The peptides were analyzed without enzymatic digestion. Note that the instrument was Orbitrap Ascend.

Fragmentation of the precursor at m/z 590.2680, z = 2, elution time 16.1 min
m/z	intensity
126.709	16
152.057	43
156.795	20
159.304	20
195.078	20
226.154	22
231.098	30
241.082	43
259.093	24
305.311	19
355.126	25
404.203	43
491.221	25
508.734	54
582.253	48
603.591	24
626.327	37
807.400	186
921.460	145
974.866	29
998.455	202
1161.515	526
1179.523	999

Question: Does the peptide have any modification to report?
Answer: No modifications to list.

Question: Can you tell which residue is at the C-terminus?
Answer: It is tyrosine (Y).

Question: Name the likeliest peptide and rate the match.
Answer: EENPKREDY 99%

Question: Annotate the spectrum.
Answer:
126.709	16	n/a
152.057	43	n/a
156.795	20	n/a
159.304	20	n/a
195.078	20	n/a
226.154	22	n/a
231.098	30	a2
241.082	43	b2-H2O
259.093	24	b2
305.311	19	n/a
355.126	25	b3-H2O
404.203	43	y6^2
491.221	25	b8-NH3^2
508.734	54	n/a
582.253	48	y4
603.591	24	n/a
626.327	37	PKRED internal
807.400	186	y6
921.460	145	n/a
974.866	29	n/a
998.455	202	b8
1161.515	526	n/a
1179.523	999	parent

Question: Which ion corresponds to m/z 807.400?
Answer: Identity of m/z 807.400: y6 - the last 6 residues (PKREDY), charge 1+.

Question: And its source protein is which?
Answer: U4/U6 small nuclear ribonucleoprotein Prp3 (PRPF3, O43395), residues 403 to 411.

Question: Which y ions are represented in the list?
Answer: y4 and y6.